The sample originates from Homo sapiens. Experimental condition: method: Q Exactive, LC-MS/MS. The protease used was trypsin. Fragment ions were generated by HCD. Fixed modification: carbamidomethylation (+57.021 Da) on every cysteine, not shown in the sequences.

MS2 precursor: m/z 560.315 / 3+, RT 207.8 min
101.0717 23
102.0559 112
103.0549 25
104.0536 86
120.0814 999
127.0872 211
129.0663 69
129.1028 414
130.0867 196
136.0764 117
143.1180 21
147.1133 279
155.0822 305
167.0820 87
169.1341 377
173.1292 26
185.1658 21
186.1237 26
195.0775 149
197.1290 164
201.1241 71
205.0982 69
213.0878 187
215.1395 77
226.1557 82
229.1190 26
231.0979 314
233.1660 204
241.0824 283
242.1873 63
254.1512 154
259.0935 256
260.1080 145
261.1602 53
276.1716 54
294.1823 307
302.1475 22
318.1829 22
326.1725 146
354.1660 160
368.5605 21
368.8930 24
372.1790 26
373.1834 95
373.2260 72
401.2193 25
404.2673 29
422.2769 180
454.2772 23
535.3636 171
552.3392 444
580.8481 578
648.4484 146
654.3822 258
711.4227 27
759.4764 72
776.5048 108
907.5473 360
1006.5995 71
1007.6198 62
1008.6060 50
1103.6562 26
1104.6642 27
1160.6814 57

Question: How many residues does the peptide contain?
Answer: It has 14 residues.

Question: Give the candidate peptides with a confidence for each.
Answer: EEIFGPVMQILKFK [confident]

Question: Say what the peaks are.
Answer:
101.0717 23 imm Q
102.0559 112 a1+
103.0549 25 unassigned
104.0536 86 imm M
120.0814 999 imm F
127.0872 211 internal GP-CO
129.0663 69 unassigned
129.1028 414 y1-H2O+
130.0867 196 y1-NH3+
136.0764 117 unassigned
143.1180 21 unassigned
147.1133 279 y1+
155.0822 305 internal GP
167.0820 87 unassigned
169.1341 377 internal PV-CO
173.1292 26 unassigned
185.1658 21 unassigned
186.1237 26 unassigned
195.0775 149 unassigned
197.1290 164 internal PV
201.1241 71 unassigned
205.0982 69 internal FG
213.0878 187 unassigned
215.1395 77 unassigned
226.1557 82 unassigned
229.1190 26 unassigned
231.0979 314 a2+
233.1660 204 internal IF-CO
241.0824 283 b2-H2O+
242.1873 63 internal LK
254.1512 154 internal GPV
259.0935 256 b2+
260.1080 145 internal MQ
261.1602 53 internal IF
276.1716 54 y2-H2O+
294.1823 307 y2+
302.1475 22 unassigned
318.1829 22 internal IFG
326.1725 146 unassigned
354.1660 160 b3-H2O+
368.5605 21 unassigned
368.8930 24 unassigned
372.1790 26 b3+
373.1834 95 unassigned
373.2260 72 unassigned
401.2193 25 internal FGPV
404.2673 29 y3-H2O+
422.2769 180 y3+
454.2772 23 y7++
535.3636 171 y4+
552.3392 444 y9++
580.8481 578 y10++
648.4484 146 y5+
654.3822 258 y11++
711.4227 27 unassigned
759.4764 72 y6-NH3+
776.5048 108 y6+
907.5473 360 y7+
1006.5995 71 unassigned
1007.6198 62 unassigned
1008.6060 50 unassigned
1103.6562 26 y9+
1104.6642 27 y9+ isotope
1160.6814 57 y10+

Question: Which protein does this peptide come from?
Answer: Aldehyde dehydrogenase, mitochondrial (ALDH2, P05091), residues 415 to 428.

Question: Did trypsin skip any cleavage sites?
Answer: 1 missed, following K12.

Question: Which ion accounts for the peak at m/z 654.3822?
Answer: m/z 654.3822 is labelled y11++, which refers to the last 11 residues (FGPVMQILKFK), charge 2+.

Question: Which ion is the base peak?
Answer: The peak at m/z 120.0814 is imm F: the immonium ion of phenylalanine.